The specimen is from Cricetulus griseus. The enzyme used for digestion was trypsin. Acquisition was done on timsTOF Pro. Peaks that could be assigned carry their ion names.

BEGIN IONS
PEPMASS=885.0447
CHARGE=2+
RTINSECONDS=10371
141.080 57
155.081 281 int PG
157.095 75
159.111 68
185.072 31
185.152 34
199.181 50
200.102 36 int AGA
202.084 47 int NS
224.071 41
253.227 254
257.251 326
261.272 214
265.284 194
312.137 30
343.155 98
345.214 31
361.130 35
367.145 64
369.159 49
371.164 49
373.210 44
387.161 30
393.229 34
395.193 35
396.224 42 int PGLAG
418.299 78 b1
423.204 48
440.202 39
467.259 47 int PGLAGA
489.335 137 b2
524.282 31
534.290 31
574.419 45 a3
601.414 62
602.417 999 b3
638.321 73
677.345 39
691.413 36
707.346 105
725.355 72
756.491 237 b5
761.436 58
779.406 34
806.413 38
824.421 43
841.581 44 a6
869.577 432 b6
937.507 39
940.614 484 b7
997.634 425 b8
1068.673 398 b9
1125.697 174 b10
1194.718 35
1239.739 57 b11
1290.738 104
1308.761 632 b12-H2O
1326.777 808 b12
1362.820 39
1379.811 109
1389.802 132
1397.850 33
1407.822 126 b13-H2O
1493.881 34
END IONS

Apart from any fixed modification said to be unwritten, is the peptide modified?
Reportable modification: yes; a TMTpro tag on the N-terminus.

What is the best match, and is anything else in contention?
[TMTpro]-IAIPGLAGAGNSVLLV
Confidence: 0.99